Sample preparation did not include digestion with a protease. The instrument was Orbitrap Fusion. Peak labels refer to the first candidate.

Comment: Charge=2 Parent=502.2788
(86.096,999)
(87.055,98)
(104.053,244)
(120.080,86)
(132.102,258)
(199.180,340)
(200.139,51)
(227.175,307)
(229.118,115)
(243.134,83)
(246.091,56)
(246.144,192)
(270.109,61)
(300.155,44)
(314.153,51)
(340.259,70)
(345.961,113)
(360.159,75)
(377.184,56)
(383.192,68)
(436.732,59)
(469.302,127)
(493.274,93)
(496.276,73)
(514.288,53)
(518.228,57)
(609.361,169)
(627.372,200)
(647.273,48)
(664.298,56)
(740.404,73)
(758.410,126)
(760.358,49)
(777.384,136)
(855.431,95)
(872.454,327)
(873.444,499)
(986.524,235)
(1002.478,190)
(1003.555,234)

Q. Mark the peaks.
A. y1 +L 132.102, y2 +N 246.144, y3 +M 377.184, y6 +EGT 664.298, y7 +L 777.384, b2 +IL 227.175, b3 +L 340.259, b4 +E 469.302, b6 +GT 627.372, b7 +M 758.410, b8 +N 872.454, y2-NH3 229.118, y3-NH3 360.159, y5-NH3 518.228, y6-NH3 647.273, y7-NH3 760.358, y8-NH3 873.444, b6-H2O 609.361, b7-H2O 740.404, b8-NH3 855.431, a2 199.180, parent-H2O^2 493.274, internal LE 243.134, internal MN 246.091, internal LEG 300.155, immonium L/I 86.096, immonium N 87.055, immonium M 104.053

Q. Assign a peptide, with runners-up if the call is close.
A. ILLEGTMNL (confident)

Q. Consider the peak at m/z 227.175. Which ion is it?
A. The ion b2 gives the peak at m/z 227.175; it corresponds to the first 2 residues (IL), charge 1+.

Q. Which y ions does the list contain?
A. y1, y2, y3, y6 and y7.

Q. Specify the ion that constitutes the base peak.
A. m/z 86.096, ion immonium L/I, the immonium ion of leucine or isoleucine.

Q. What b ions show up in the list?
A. b2, b3, b4, b6, b7 and b8.